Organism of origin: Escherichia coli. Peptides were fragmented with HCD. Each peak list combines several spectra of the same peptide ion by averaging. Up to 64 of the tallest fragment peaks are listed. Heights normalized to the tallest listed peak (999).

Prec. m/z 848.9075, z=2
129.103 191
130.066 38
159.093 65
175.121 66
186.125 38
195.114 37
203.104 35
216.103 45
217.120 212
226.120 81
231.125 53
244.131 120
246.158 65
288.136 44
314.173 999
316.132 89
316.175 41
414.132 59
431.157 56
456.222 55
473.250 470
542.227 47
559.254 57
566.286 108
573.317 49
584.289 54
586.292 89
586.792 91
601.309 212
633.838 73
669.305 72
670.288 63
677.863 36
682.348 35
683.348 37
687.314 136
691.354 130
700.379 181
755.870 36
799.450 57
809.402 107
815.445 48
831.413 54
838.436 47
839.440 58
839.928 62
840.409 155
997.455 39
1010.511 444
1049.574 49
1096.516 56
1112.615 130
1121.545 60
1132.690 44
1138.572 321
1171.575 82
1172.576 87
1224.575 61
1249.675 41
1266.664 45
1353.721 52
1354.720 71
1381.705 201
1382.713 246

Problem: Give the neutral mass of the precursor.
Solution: 1695.800 Da, from (m/z − 1.00728) × 2.

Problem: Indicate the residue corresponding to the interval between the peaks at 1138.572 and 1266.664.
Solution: Delta = 128.092; match: lysine (K) (residue mass 128.095).

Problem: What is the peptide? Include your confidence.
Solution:
- WEDKQYFVQPSNR: high

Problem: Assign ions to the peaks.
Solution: 159.09 = immonium W, 175.12 = y1, 226.12 = QP internal, 244.13 = DK internal, 288.14 = a2, 316.13 = b2, 431.16 = b3, 456.22 = y4-NH3, 473.25 = y4, 542.23 = b4-NH3, 559.25 = b4, 584.29 = y5-NH3, 601.31 = y5, 633.84 = y10^2, 669.31 = b5-H2O, 670.29 = b5-NH3, 683.35 = y6-NH3, 687.31 = b5, 691.35 = y11^2, 700.38 = y6, 755.87 = y12^2, 840.41 = precursor-NH3^2, 997.46 = b7, 1010.51 = y8, 1096.52 = b8, 1121.55 = y9-NH3, 1138.57 = y9, 1224.58 = b9, 1266.66 = y10, 1381.71 = y11, 1382.71 = y11 M+1

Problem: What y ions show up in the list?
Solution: y1, y4, y5, y6, y8, y9, y10, y11 and y12.